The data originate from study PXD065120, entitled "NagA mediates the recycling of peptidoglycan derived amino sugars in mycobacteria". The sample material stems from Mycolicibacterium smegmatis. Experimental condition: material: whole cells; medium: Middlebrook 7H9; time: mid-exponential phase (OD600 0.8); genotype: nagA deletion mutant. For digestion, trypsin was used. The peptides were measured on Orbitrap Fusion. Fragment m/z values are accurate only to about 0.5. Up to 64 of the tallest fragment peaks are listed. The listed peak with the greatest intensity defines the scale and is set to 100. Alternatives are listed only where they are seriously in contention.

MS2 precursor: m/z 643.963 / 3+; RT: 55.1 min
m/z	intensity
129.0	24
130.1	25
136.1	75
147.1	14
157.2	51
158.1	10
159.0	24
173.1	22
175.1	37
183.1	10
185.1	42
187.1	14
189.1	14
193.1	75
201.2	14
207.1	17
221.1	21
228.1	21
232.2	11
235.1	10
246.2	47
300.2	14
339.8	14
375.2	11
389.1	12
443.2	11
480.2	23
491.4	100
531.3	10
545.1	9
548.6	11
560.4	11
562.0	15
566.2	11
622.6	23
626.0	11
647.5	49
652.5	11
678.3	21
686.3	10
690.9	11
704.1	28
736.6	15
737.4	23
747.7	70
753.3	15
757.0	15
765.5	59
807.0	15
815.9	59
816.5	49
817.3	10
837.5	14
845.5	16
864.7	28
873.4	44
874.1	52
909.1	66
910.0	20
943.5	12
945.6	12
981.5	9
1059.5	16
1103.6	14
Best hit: IADTGTQFDGMDRFEAR (0.99)
Formula: C81H124N24O29S
Backbone bonds with an ion: 11 of 16
Stretches of unproven order: G5-T6, F8-D9, G10-D12, R13-F14
Assignments: 157.2 (a2) | 175.1 (y1) | 185.1 (b2) | 228.1 (y2-H2O) | 246.2 (y2) | 300.2 (b3) | 339.8 (y5^2) | 375.2 (y3) | 491.4 (y8^2) | 531.3 (a6) | 560.4 (b11-H2O^2) | 622.6 (y10^2) | 678.3 (y5) | 686.3 (y11^2) | 765.5 (y13^2) | 815.9 (y14^2) | 873.4 (y15^2) | 909.1 (y16^2) | 981.5 (y8)